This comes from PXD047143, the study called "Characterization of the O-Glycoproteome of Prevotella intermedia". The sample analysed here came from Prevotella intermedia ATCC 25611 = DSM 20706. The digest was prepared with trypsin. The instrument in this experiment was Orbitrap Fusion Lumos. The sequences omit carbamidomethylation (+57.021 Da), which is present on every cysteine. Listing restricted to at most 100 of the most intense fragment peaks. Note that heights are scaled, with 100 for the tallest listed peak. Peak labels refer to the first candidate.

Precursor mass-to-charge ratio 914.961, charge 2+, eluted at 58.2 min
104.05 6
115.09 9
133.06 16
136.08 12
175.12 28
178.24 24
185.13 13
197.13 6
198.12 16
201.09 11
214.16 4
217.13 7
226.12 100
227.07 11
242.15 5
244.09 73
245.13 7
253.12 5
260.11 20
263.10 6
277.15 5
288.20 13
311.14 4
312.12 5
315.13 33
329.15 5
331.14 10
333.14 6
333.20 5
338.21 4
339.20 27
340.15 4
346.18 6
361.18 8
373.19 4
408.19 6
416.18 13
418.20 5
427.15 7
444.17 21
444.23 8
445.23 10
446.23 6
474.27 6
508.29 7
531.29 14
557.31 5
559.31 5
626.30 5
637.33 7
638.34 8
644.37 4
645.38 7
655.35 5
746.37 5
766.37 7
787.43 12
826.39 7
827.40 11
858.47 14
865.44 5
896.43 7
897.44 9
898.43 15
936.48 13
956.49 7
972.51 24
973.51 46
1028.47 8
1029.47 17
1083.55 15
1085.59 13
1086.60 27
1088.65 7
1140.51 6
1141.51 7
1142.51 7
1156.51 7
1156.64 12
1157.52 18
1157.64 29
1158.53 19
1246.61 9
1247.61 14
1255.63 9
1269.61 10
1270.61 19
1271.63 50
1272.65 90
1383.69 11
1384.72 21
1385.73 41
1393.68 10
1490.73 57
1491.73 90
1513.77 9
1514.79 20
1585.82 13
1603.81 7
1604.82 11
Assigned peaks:
immonium Y: 136.08
y(1): 175.12
a(2): 198.12
b(2): 226.12
b(3): 339.20
internal-PFY: 408.19
y(4): 508.29
internal-PFYFA: 626.30
y(5): 637.33
y(6): 766.37
y(7): 865.44
y(8): 936.48
y(9): 1083.55
y(10): 1246.61
y(11): 1393.68
y(12): 1490.73
y(12) isotope: 1491.73
y(13): 1603.81
y(13) isotope: 1604.82
Rank 1: PQLPFYFAVEEYVAR (prob. 90%)
Taxon: Prevotella intermedia
Specificity: one end was not made by the enzyme
Order not fixed by the main ion series: P1-Q2, Y12-A14